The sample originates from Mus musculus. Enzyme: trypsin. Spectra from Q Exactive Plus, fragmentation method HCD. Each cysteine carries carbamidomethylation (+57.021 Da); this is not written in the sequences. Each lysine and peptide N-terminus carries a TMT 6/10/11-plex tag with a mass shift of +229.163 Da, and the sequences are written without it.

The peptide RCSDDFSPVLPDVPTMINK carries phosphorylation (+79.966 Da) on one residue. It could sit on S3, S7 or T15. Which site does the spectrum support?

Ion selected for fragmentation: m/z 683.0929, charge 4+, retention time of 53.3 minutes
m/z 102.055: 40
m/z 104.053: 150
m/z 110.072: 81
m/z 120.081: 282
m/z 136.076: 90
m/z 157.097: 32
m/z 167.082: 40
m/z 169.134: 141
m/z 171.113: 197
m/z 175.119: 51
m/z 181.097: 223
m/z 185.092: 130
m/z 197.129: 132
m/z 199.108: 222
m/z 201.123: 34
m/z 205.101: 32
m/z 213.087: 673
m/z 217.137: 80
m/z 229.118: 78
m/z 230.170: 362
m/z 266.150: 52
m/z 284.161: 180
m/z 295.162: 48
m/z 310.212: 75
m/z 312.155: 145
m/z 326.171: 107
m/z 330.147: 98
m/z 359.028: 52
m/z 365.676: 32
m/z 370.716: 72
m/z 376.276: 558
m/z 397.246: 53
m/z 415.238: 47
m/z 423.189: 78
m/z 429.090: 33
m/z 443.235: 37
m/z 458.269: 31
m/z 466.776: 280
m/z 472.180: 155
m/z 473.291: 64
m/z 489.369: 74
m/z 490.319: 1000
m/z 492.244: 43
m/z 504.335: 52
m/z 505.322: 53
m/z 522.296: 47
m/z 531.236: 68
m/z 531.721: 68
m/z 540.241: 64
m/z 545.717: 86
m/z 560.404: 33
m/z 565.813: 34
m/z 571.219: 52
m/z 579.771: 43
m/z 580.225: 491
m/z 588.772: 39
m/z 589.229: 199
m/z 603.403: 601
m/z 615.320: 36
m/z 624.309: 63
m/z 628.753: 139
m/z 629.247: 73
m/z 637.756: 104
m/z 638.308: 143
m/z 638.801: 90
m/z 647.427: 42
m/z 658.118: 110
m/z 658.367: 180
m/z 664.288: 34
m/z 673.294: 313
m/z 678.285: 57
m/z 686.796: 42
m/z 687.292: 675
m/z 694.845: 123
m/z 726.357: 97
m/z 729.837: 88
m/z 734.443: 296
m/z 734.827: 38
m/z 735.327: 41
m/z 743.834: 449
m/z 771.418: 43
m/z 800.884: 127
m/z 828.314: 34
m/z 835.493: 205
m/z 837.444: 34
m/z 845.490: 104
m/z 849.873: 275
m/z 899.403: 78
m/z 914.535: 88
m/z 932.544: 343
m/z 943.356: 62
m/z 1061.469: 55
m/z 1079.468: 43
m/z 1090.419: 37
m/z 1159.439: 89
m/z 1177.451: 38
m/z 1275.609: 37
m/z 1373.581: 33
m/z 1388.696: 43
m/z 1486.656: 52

The site is S3, that is, RCS(ph)DDFSPVLPDVPTMINK. The fragment evidence, b5++ at 472.180, b6++ at 545.717 and b5 at 943.356, agrees with S3 but not with S7. On the basis of b9++ at 687.292, b10++ at 743.834 and y6 at 932.544, the site that fits is S3, not T15.

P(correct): 99%
Assigned peaks:
| m/z | ion |
|---|---|
| 490.319 | y2 |
| 687.292 | b9++ |
| 213.087 | int(PD) |
| 603.403 | y3 |
| 376.276 | y1 |
| 580.225 | b7-H2O++ |
| 743.834 | b10++ |
| 230.170 | cleaved tag |
| 932.544 | y6 |
| 734.443 | y4 |
| 120.081 | imm F |
| 466.776 | y6++ |
| 849.873 | b12++ |
| 181.097 | int(PT-H2O) |
| 199.108 | int(PT) |
| 835.493 | y5 |
| 589.229 | b7++ |
| 171.113 | int(PT-CO) |
| 284.161 | int(SPV) |
| 472.180 | b5++ |
| 104.053 | imm M |
| 312.155 | int(PDV) |
| 638.308 | b9-H3PO4++ |
| 169.134 | int(PV-CO) |
| 628.753 | b8-H2O++ |
| 197.129 | int(PV) |
| 185.092 | int(SP) |
| 800.884 | b12-H3PO4++ |
| 694.845 | b10-H3PO4++ |
| 326.171 | int(LPD) |
| 637.756 | b8++ |
| 330.147 | int(PTM) |
| 1159.439 | b7-H2O |
| 914.535 | y6-H2O |
| 545.717 | b6++ |
| 423.189 | b5-H3PO4++ |
| 899.403 | b13++ |
| 310.212 | int(PVL) |
| 629.247 | b8-NH3++ |
| 473.291 | y2-NH3 |
| 540.241 | b7-H3PO4++ |
| 943.356 | b5 |
| 678.285 | b9-H2O++ |
| 397.246 | int(SPVL) |
| 266.150 | int(SPV-H2O) |
| 1486.656 | b10 |
| 522.296 | int(PVLPD) |
| 1079.468 | b7-H3PO4 |
| 1388.696 | b10-H3PO4 |
| 735.327 | b10-NH3++ |
| 167.082 | int(SP-H2O) |
| 588.772 | b8-H3PO4++ |
| 734.827 | b10-H2O++ |
| 1177.451 | b7 |
| 443.235 | int(PTMI) |
| 1090.419 | b6 |
| 1275.609 | b9-H3PO4 |
| 615.320 | b3-H3PO4 |
| 1373.581 | b9 |
| 365.676 | b4-H3PO4++ |
| 157.097 | int(SP-CO) |